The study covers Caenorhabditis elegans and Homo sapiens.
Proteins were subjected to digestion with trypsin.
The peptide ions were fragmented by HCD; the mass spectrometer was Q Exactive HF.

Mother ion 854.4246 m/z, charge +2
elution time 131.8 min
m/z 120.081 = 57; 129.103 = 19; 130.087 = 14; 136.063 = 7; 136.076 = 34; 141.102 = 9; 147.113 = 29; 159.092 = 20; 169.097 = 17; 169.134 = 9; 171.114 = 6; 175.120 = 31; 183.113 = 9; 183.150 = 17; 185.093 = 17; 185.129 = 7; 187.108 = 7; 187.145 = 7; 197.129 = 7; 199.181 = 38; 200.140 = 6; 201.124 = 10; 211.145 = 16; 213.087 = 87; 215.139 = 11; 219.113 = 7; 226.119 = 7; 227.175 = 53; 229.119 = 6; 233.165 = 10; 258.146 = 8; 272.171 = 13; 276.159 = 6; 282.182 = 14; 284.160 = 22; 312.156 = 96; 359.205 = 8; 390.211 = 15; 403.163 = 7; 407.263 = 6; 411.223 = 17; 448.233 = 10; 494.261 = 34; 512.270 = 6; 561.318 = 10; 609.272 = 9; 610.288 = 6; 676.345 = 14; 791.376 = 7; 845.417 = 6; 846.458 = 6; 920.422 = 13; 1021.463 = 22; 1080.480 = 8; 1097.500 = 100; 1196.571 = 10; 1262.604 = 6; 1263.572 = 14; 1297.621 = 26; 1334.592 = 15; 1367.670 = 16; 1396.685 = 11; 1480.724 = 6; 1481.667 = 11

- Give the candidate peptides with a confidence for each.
  LLFANQTEDDILC[Carbamidomethyl]R - secure

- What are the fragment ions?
  - y1, 175.12
- y3, 448.23
- y4, 561.32
- y5, 676.35
- y6, 791.38
- y7, 920.42
- y8, 1021.46
- y10, 1263.57
- y11, 1334.59
- y12, 1481.67
- b2, 227.18
- a2, 199.18
- precursor-H2O++, 845.42
- imm. F, 120.08

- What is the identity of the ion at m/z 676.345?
  m/z 676.345 represents y5, namely the last 5 residues (DILCR), charge 1+.

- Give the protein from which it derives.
  NADH-cytochrome b5 reductase (hpo-19, O16521, Caenorhabditis elegans), residues 214 to 227; the same sequence is also encoded elsewhere (other genes: 1).

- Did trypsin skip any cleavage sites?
  No missed cleavages.